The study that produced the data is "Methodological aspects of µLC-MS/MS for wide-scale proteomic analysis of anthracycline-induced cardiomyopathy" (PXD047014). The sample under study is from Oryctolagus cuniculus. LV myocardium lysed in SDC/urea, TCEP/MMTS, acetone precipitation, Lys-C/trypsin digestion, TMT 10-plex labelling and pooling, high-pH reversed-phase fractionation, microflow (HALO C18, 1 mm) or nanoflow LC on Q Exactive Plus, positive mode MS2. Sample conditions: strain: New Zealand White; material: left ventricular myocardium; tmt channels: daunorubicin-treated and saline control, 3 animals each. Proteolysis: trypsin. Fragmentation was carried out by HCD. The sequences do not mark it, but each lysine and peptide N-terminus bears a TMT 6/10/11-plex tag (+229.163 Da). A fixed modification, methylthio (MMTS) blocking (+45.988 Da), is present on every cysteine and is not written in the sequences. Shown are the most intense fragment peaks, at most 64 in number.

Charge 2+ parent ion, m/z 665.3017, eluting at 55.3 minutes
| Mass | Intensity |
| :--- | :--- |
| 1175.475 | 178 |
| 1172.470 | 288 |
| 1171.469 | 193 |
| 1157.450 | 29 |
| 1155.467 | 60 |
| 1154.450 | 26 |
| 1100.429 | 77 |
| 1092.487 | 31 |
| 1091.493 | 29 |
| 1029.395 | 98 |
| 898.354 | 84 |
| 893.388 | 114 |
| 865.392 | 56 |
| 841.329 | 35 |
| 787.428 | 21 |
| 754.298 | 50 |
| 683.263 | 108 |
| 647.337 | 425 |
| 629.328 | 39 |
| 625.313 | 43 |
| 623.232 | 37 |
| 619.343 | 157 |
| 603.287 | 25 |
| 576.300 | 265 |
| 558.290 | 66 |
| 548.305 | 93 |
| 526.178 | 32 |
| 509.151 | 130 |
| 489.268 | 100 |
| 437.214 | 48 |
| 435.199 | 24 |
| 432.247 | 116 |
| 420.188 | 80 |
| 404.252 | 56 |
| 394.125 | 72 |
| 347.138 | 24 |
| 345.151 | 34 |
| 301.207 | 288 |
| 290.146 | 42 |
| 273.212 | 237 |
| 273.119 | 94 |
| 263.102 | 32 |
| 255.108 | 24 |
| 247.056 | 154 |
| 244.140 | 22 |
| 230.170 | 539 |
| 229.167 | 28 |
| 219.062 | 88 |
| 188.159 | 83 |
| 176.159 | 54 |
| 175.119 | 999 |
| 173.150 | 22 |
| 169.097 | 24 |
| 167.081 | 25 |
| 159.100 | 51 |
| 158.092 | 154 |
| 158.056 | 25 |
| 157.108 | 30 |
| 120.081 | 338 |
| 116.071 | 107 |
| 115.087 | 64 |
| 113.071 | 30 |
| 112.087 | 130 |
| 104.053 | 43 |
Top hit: AMGSAPCFDR [0.99]
Modifications: only the fixed ones; Theoretical neutral mass: 1328.5878 Da; Precursor mass error: +0.8 ppm; Intensity explained: 76%; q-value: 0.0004; Precursor neutral mass: 1328.589 Da; Residues whose order the peaks leave open: P6-C7
Assignments: y(1) = 175.119, y(2) = 290.146, y(3) = 437.214, y(5) = 683.263, y(6) = 754.298, y(7) = 841.329, y(8) = 898.354, y(9) = 1029.395, b(1) = 301.207, b(2) = 432.247, b(3) = 489.268, b(4) = 576.300, b(5) = 647.337, b(7) = 893.388, y(1)-H2O = 157.108, y(1)-NH3 = 158.092, y(2)-NH3 = 273.119, y(3)-NH3 = 420.188, b(4)-H2O = 558.290, b(5)-H2O = 629.328, a(1) = 273.212, a(2) = 404.252, a(4) = 548.305, a(5) = 619.343, a(7) = 865.392, int. AP = 169.097, int. PC-CO = 219.062, int. PC = 247.056, int. FD = 263.102, int. MGSA = 347.138, int. PCF = 394.125, int. PCFD = 509.151, imm. M = 104.053, imm. R-NH3 = 112.087, imm. F = 120.081, cleaved tag = 230.170